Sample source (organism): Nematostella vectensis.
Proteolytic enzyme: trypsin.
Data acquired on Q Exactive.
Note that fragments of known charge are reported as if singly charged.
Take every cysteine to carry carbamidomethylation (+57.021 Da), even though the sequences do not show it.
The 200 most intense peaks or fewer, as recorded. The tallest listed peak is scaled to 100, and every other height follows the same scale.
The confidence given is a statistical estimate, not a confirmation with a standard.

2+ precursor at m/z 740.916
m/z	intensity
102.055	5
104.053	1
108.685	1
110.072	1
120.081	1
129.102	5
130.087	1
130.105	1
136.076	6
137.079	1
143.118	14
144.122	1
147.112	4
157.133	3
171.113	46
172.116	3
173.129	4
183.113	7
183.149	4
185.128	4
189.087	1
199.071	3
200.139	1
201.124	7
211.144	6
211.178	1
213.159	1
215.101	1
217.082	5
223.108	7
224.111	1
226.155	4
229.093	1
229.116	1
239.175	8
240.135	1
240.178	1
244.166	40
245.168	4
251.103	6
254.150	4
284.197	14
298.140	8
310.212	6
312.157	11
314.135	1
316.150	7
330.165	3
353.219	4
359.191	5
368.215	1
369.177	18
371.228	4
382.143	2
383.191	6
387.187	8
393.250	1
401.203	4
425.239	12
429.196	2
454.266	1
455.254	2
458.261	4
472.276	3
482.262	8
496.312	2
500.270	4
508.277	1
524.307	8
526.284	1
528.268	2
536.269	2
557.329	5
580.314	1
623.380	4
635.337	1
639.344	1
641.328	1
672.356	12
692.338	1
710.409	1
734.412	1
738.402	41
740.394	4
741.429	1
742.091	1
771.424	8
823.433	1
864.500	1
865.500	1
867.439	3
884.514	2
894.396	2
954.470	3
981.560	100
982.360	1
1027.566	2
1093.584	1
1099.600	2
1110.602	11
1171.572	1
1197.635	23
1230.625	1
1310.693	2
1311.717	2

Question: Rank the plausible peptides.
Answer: VALSEPLVDVVDPK (confidence 0.99)

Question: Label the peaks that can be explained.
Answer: {"102.055": "E immonium", "129.102": "y1-H2O", "130.087": "y1-NH3", "130.105": "y1-H2O isotope", "143.118": "a2", "144.122": "a2 isotope", "147.112": "y1", "157.133": "internal AL-CO", "171.113": "b2", "172.116": "b2 isotope", "173.129": "internal LS-CO", "183.113": "internal LS-H2O", "183.149": "internal PL-CO", "185.128": "internal AL", "189.087": "internal SE-CO", "199.071": "internal SE-H2O", "201.124": "internal LS", "211.144": "internal PL", "213.159": "internal LV", "215.101": "internal VD", "217.082": "internal SE", "226.155": "y2-H2O", "244.166": "y2", "245.168": "y2 isotope", "284.197": "b3", "310.212": "internal PLV", "312.157": "internal VDP", "314.135": "internal SEP", "330.165": "internal LSE", "353.219": "b4-H2O", "359.191": "y3", "371.228": "b4", "401.203": "internal ALSE", "425.239": "internal PLVD", "429.196": "internal DVVD", "458.261": "y4", "472.276": "a5", "482.262": "b5-H2O", "500.270": "b5", "524.307": "internal PLVDV", "557.329": "y5", "623.380": "internal PLVDVV", "672.356": "y6", "710.409": "b7", "771.424": "y7", "884.514": "y8", "981.560": "y9", "1093.584": "y10-NH3", "1110.602": "y10", "1197.635": "y11"}